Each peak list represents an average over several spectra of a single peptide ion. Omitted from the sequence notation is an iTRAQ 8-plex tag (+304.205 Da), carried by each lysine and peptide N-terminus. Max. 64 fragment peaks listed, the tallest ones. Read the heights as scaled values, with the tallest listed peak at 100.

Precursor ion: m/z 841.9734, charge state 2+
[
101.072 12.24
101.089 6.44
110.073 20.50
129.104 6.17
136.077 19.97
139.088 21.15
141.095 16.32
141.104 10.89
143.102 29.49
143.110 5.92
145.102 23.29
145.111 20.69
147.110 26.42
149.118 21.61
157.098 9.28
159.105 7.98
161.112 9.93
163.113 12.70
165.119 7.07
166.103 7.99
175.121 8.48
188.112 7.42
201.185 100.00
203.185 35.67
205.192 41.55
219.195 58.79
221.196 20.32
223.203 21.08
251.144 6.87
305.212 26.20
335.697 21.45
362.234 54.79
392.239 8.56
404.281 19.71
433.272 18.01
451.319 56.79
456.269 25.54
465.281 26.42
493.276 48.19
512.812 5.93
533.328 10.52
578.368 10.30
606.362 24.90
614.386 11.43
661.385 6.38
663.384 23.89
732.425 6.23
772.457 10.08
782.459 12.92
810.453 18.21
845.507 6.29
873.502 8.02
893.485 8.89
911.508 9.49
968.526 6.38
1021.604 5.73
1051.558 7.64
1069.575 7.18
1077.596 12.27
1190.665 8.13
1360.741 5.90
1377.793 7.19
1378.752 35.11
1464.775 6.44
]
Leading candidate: GMLGFTGTYK - secure
Modified residues: only the fixed ones; Calculated monoisotopic mass: 1681.9323 Da; Intensity explained: 35%; Bond coverage: 9 of 9; Organism: Escherichia coli
Peaks accounted for: y1 451.319 | b1 362.234 | b2 493.276 | a2 465.281 | tag ion 305.212 | b3 606.362 | b4 663.384 | Y immonium 136.077 | b5 810.453 | a5 782.459 | y7 1077.596 | y2 614.386 | a3 578.368 | y4 772.457 | b6 911.508 | b6-18 893.485 | y8 1190.665 | y5 873.502 | b8-18 1051.558 | b8 1069.575 | b7 968.526

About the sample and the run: Species sampled: Escherichia coli. Which fragmentation method? HCD.